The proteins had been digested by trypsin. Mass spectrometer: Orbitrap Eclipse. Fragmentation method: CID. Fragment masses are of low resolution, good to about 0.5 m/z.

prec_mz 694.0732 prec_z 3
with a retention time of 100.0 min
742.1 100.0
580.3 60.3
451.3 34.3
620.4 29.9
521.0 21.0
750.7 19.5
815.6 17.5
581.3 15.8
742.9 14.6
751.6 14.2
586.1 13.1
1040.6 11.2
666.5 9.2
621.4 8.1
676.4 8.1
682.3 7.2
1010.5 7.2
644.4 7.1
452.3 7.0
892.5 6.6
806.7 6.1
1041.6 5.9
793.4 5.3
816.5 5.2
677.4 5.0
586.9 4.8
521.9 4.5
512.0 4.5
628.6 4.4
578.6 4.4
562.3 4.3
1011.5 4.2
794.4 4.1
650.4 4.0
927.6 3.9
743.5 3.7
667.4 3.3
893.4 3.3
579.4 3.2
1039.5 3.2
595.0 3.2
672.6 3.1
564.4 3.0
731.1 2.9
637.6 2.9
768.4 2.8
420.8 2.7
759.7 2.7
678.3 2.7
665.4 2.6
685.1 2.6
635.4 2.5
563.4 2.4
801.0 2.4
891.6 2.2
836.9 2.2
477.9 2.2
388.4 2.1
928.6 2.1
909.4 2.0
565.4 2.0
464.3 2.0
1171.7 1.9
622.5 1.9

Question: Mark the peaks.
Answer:
b11-H2O++ 742.1
y2 580.3
y1 451.3
b3 620.4
y6++ or b7++ 521.0
b11++ 750.7
b12++ 815.6
y2 isotope 581.3
b7 or y6 1040.6
b3 isotope 621.4
y3-NH3 676.4
y1 isotope 452.3
y5-NH3 892.5
y2-H2O 562.3
b6 927.6
y5-NH3 isotope 893.4
y10++ 731.1
y5-H2O 891.6
b6 isotope 928.6
y5 909.4
b8 1171.7

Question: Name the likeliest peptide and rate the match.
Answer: [TMTpro]-MAIPPLIMDTLEK[TMTpro]
Certainty: 0.99